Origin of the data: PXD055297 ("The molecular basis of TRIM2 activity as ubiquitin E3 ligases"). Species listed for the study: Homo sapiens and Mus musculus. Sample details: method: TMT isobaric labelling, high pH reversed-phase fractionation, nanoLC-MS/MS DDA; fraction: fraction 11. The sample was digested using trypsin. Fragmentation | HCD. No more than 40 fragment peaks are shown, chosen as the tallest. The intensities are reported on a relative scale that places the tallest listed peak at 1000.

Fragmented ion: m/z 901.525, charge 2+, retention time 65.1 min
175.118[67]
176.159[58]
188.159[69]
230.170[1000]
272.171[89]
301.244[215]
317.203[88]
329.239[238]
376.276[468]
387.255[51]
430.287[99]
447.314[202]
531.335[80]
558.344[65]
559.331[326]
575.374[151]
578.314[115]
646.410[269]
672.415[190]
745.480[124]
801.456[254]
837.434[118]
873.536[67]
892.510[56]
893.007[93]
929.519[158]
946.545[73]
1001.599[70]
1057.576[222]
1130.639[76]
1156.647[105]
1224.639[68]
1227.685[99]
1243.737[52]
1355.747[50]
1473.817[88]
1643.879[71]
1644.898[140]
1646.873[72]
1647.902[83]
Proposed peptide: [+229.1629]-VTELEQQVAQAK[+229.1629]
Est. probability: 99%
Formula: C73[13C]8H138N18[15N]2O25
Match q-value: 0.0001
Measured neutral mass: 1801.035 Da
Order taken from the database: none
Annotated peaks:
175.118[67] ?
176.159[58] ?
188.159[69] ?
230.170[1000] whole tag
272.171[89] ?
301.244[215] a1
317.203[88] ?
329.239[238] b1
376.276[468] y1
387.255[51] ?
430.287[99] b2
447.314[202] y2
531.335[80] a3
558.344[65] y3-NH3
559.331[326] b3
575.374[151] y3
578.314[115] ?
646.410[269] y4
672.415[190] b4
745.480[124] y5
801.456[254] b5
837.434[118] ?
873.536[67] y6
892.510[56] ?
893.007[93] p-NH3²⁺
929.519[158] b6
946.545[73] ?
1001.599[70] y7
1057.576[222] b7
1130.639[76] y8
1156.647[105] b8
1224.639[68] ?
1227.685[99] b9
1243.737[52] y9
1355.747[50] b10
1473.817[88] y11
1643.879[71] ?
1644.898[140] ?
1646.873[72] ?
1647.902[83] ?